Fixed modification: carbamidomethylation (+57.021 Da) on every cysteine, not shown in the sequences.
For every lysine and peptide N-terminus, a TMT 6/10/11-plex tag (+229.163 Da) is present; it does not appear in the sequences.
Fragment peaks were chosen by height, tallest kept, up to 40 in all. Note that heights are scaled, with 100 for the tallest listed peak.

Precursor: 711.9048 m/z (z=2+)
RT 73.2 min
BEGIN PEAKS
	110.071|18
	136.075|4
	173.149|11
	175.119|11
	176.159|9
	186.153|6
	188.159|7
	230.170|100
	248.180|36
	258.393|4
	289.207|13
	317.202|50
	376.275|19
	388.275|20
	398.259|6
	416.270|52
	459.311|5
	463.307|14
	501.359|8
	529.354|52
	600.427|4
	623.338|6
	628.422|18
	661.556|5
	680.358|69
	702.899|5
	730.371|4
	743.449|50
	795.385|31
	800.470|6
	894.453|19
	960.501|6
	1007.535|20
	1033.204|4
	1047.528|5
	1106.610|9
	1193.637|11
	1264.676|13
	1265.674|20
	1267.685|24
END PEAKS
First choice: SVLVDGCSK (high, 99%)
Chemical formula: C55[13C]8H109N13[15N]2O19S
Calculated monoisotopic mass: 1421.7954 Da
Explained intensity: 75%
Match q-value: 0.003
Precursor neutral mass: 1421.795 Da
Termini: one end was not made by the enzyme
Residues whose order the peaks leave open: none
Fragment annotation: 230.170 cleaved tag, 289.207 a1, 317.202 b1, 376.275 y1, 388.275 a2, 398.259 b2-H2O, 416.270 b2, 463.307 y2, 501.359 a3, 529.354 b3, 600.427 a4, 623.338 y3, 628.422 b4, 680.358 y4, 702.899 parent-H2O^2, 743.449 b5, 795.385 y5, 800.470 b6, 894.453 y6, 960.501 b7, 1007.535 y7, 1047.528 b8, 1106.610 y8

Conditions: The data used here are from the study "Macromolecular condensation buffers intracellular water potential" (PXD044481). Taxon: Mus musculus. Sample conditions: material: primary lung fibroblasts; tmt channels: control, hypoosmotic, hyperosmotic, low temperature, high temperature (duplicates) mixed in one run. Proteins were proteolysed with trypsin. Recorded with HCD fragmentation (instrument: Q Exactive).